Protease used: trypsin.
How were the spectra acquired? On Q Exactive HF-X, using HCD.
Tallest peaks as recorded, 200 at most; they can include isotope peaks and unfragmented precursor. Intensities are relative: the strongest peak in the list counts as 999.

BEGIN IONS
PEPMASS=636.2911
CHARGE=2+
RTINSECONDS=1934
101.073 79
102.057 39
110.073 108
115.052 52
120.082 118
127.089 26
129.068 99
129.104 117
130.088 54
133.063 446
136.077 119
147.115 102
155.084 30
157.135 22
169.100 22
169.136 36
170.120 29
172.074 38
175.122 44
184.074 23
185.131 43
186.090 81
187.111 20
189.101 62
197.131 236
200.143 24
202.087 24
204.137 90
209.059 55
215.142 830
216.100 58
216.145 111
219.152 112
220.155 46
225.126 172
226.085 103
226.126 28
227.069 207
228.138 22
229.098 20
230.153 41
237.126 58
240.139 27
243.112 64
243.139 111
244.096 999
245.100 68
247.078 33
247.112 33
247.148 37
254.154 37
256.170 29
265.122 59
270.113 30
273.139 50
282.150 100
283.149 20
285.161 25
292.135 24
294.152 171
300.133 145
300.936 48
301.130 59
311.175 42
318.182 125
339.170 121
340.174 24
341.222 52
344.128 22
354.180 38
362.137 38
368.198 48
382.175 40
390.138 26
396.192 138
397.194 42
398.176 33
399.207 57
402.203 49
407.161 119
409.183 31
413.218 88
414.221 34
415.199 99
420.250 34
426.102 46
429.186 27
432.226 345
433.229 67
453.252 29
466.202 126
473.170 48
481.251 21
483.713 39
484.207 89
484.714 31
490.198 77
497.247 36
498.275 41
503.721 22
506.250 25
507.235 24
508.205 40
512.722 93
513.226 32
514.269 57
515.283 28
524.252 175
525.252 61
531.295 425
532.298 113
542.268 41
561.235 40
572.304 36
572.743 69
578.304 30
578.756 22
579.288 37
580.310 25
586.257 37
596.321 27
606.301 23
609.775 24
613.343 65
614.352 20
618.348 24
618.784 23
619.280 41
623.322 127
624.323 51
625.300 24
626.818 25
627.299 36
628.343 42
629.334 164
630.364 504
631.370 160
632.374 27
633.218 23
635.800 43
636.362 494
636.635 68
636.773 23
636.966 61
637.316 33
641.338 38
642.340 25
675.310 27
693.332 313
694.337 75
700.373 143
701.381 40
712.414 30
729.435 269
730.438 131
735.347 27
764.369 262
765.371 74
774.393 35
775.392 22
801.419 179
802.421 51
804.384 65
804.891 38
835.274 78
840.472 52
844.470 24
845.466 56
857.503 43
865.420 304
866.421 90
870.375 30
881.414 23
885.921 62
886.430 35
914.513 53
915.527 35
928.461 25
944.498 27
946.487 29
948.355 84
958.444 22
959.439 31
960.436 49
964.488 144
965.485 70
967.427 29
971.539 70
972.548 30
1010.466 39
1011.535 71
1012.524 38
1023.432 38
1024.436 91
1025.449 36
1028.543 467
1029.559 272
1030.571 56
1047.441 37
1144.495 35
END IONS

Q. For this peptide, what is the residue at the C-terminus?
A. That is lysine (K).

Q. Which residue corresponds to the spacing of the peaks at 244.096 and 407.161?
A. Subtraction gives 163.065, which matches the residue mass of tyrosine (Y) (163.063).

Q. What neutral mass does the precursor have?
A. It is 1270.568 Da, since (m/z − 1.00728) × 2 gives that value.

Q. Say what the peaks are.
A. 147.12 [y1], 294.15 [y2], 409.18 [y3], 466.20 [y4], 579.29 [y5], 693.33 [y7], 764.37 [y8], 865.42 [y9], 244.10 [b2], 407.16 [b3], 129.10 [y1-18], 130.09 [y1-17], 230.15 [y2-64], 402.20 [y4-64], 619.28 [y6-17], 629.33 [y7-64], 700.37 [y8-64], 801.42 [y9-64], 964.49 [y10-64], 1010.47 [y10-18], 226.09 [b2-18], 227.07 [b2-17], 390.14 [b3-17], 490.20 [b4-18], 561.24 [b5-18], 216.10 [a2], 186.09 [internal AGG], 228.14 [internal GGL], 285.16 [internal GGLG], 101.07 [immonium Q], 136.08 [immonium Y], 245.10 [b2 M+1], 694.34 [y7 M+1], 701.38 [y8-64 M+1], 765.37 [y8 M+1], 802.42 [y9-64 M+1], 866.42 [y9 M+1], 965.49 [y10-64 M+1]

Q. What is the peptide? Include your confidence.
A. DQYTAGGLGDM(+15.99)K, probability 0.99
Probably mixed in: EIGGGQVVVNNGK, charge 2, m/z 635.85; its peaks: 204.14 [y2], 243.14 [b2], 318.18 [y3], 432.23 [y4], 531.30 [y5], 542.27 [b6], 630.36 [y6], 641.34 [b7], 729.44 [y7], 914.51 [y9], 971.54 [y10]